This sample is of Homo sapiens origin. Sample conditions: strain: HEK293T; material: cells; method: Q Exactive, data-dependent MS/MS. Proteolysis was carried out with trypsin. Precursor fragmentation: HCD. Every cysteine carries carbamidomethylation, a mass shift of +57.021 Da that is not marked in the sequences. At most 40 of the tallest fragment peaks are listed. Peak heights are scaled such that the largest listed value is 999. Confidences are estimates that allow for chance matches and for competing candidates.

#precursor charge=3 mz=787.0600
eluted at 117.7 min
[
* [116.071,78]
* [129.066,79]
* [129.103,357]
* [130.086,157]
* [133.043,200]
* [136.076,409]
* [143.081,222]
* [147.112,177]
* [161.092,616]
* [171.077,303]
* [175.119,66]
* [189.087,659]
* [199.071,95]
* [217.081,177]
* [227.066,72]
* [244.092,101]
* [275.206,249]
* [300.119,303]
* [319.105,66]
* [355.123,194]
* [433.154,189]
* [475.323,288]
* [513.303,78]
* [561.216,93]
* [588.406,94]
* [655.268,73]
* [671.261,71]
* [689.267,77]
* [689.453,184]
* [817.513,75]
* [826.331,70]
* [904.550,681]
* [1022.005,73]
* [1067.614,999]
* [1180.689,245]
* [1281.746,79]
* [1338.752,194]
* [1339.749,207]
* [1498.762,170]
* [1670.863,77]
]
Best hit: TSEDQQTACGTIYSQTLSIKK
How sure: 90%
PTMs: only the fixed ones
Elemental formula: C98H163N27O38S
Monoisotopic mass: 2358.1373 Da
Intensity explained: 86%
Backbone bonds with an ion: 15 of 20
Ions assigned:
[
* [116.071,78] "none"
* [129.066,79] "none"
* [129.103,357] "y1-H2O"
* [130.086,157] "y1-NH3"
* [133.043,200] "C(cam) immonium"
* [136.076,409] "Y immonium"
* [143.081,222] "none"
* [147.112,177] "y1"
* [161.092,616] "a2"
* [171.077,303] "b2-H2O"
* [175.119,66] "none"
* [189.087,659] "b2"
* [199.071,95] "internal SE-H2O"
* [217.081,177] "internal SE"
* [227.066,72] "none"
* [244.092,101] "internal DQ"
* [275.206,249] "y2"
* [300.119,303] "b3-H2O"
* [319.105,66] "internal CGT"
* [355.123,194] "none"
* [433.154,189] "b4"
* [475.323,288] "y4"
* [513.303,78] "none"
* [561.216,93] "b5"
* [588.406,94] "y5"
* [655.268,73] "none"
* [671.261,71] "b6-H2O"
* [689.267,77] "b6"
* [689.453,184] "y6"
* [817.513,75] "y7"
* [826.331,70] "none"
* [904.550,681] "y8"
* [1022.005,73] "none"
* [1067.614,999] "y9"
* [1180.689,245] "y10"
* [1281.746,79] "y11"
* [1338.752,194] "y12"
* [1339.749,207] "y12 isotope"
* [1498.762,170] "none"
* [1670.863,77] "y15"
]